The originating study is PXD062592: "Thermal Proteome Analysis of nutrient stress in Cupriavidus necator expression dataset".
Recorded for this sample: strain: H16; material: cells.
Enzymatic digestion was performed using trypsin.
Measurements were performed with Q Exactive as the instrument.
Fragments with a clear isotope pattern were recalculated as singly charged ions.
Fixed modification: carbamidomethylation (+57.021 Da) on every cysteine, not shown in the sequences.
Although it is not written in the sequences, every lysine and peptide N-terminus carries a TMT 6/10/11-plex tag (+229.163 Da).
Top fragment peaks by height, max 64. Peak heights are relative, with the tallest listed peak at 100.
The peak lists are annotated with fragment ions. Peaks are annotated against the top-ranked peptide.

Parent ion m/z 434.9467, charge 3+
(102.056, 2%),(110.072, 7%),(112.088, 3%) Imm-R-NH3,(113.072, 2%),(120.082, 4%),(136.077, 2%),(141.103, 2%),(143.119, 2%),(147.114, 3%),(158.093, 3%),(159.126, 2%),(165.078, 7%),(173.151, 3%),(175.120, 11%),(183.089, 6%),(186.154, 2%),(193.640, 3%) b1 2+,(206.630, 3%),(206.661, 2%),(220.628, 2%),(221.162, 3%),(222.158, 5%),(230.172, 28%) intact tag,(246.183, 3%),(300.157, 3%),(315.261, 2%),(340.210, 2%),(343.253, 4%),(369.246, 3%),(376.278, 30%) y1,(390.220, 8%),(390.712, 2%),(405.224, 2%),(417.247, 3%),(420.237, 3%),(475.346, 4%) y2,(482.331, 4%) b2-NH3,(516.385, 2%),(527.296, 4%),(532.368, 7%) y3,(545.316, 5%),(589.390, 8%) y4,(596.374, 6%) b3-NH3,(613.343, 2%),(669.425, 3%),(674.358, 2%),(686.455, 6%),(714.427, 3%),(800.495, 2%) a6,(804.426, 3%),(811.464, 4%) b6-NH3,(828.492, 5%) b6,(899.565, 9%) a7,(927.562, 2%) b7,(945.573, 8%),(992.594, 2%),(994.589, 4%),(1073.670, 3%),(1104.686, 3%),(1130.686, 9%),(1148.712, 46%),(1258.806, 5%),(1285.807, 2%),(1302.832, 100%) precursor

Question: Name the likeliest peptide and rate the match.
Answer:
#1 RLNTGGVK [0.99]

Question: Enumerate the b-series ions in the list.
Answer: b1, b6 and b7.

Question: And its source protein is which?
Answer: DUF262 domain-containing protein (E6A55_12750, A0AAE5ZFJ7), residues 258 to 265 (other genes whose proteins hold it: 1).

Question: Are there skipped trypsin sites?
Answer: Missed sites: 1, after R1.

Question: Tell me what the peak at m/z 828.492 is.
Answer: You are looking at b6 at m/z 828.492, which corresponds to the first 6 residues (RLNTGG), charge 1+.